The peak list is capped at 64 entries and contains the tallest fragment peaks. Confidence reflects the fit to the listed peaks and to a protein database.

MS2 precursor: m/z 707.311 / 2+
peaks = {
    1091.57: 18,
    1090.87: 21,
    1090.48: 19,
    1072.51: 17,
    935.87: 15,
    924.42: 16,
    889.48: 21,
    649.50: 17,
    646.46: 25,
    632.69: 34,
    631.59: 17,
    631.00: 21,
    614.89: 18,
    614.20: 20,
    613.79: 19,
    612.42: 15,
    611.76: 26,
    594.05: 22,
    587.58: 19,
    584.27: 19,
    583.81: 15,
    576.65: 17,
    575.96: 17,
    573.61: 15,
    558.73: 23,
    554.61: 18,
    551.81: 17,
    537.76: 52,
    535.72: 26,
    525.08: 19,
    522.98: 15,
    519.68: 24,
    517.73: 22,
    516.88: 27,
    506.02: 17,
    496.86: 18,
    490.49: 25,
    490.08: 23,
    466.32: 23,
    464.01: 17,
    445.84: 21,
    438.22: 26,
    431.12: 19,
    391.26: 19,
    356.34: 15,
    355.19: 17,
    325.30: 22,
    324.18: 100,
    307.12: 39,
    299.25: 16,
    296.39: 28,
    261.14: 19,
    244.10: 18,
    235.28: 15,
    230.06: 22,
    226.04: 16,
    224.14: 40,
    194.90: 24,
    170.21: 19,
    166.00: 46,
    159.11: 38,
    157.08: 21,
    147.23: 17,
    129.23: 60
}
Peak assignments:
- y1, 147.23
- y2, 261.14
- y4, 490.49
- y6, 646.46
- y8, 889.48
- y10, 1090.48
- b2, 324.18
- b3, 438.22
- b4, 525.08
- b8, 924.42
- y1-H2O, 129.23
- y2-NH3, 244.10
- y10-H2O, 1072.51
Call: WHNSNEGVNDNK
Probability correct: 0.99
PTMs: none
Calculated mass: 1412.6069 Da
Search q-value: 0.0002
Source protein: Apoptotic chromatin condensation inducer in the nucleus (100578161, A0A7M7H482)
Measured neutral mass: 1412.607 Da
Residues whose order the peaks leave open: W1-H2, N5-E6, G7-V8, N9-D10

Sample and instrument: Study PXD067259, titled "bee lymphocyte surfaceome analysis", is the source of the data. The sample comes from Apis mellifera. Conditions of this sample: material: hemocytes; extract: cell-surface tryptic shaving peptides. enzyme=trypsin. Fragmentation by HCD; spectra measured on Orbitrap Exploris 240. Fragment m/z values are accurate only to about 0.5.